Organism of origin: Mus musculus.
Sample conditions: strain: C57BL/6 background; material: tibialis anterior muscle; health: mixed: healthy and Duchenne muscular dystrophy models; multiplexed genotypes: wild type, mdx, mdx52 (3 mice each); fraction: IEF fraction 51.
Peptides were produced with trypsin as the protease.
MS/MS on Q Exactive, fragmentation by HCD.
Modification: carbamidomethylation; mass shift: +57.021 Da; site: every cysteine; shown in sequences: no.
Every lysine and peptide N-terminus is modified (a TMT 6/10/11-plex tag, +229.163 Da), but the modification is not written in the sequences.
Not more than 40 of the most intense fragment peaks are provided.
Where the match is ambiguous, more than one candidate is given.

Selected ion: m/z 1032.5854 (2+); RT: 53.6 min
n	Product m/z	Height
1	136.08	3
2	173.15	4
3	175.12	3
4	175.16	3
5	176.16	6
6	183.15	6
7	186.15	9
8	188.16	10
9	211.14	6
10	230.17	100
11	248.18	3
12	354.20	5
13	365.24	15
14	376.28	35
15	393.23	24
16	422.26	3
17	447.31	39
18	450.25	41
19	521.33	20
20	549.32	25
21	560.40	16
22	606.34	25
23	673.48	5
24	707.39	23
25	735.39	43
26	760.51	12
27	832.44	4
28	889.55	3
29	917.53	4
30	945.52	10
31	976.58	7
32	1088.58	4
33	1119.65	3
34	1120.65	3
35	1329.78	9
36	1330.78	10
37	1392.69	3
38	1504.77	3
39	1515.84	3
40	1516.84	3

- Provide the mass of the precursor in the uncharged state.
  2063.156 Da; that is (m/z − 1.00728) times 2.

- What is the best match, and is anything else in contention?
  1) YGVGEPLE(me)SESLIAK [fairly high]

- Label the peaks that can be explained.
  Imm-Y at 136.08; int(PL-CO) at 183.15; int(PL) at 211.14; cleaved tag at 230.17; int(PLE(me)) at 354.20; a1+ at 365.24; y1+ at 376.28; b1+ at 393.23; a2+ at 422.26; y2+ at 447.31; b2+ at 450.25; a3+ at 521.33; b3+ at 549.32; y3+ at 560.40; b4+ at 606.34; y4+ at 673.48; a5+ at 707.39; b5+ at 735.39; y5+ at 760.51; b6+ at 832.44; y6+ at 889.55; a7+ at 917.53; b7+ at 945.52; y7+ at 976.58; b8+ at 1088.58; y8+ at 1119.65; y8+ 13C at 1120.65; y10+ at 1329.78; y10+ 13C at 1330.78; b12+ at 1504.77; y12+ at 1515.84; y12+ 13C at 1516.84

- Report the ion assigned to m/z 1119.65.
  m/z 1119.65 is assigned as y8+, that is, the last 8 residues (ESESLIAK), charge 1+.

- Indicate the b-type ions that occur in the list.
  b1, b2, b3, b4, b5, b6, b7, b8 and b12.

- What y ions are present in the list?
  y1, y2, y3, y4, y5, y6, y7, y8, y10 and y12.

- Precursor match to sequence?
  The error is +0.3 ppm relative to the theoretical m/z of 1032.5851.